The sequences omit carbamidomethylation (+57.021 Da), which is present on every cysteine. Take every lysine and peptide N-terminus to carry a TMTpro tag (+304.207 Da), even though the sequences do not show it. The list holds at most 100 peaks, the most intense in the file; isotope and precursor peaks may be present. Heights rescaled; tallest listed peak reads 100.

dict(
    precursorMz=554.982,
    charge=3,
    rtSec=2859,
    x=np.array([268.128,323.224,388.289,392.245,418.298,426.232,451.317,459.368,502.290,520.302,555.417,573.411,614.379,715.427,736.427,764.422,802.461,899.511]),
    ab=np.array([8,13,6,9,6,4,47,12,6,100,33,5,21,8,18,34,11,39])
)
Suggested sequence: SQPFPSTYK
Probability correct: 0.99
Not ruled out: none
Formula: C65[13C]14H121N13[15N]4O21
Calculated monoisotopic mass: 1661.9274 Da
Intensity explained: 77%
Backbone bonds with an ion: 7 of 8
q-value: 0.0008
Precursor neutral mass: 1661.924 Da
Fragment annotation: 520.30 (b2), 451.32 (y1), 899.51 (y5), 764.42 (b4), 614.38 (y2), 736.43 (a4), 802.46 (y4), 392.25 (b1), 715.43 (y3), 502.29 (b2-H2O)

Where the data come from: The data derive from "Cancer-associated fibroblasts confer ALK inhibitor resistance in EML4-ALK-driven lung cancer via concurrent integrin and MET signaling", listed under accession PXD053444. The sample was prepared from Homo sapiens. Conditions of this sample: run type: fraction series; extract: whole proteome (no phospho-enrichment); tmt channels: vehicle (DMSO) or ALK inhibitor (AL1), monoculture or coculture with fibroblasts, 4 replicates each; fraction: 19. Cleaved with trypsin. Measurements were performed with Q Exactive as the instrument.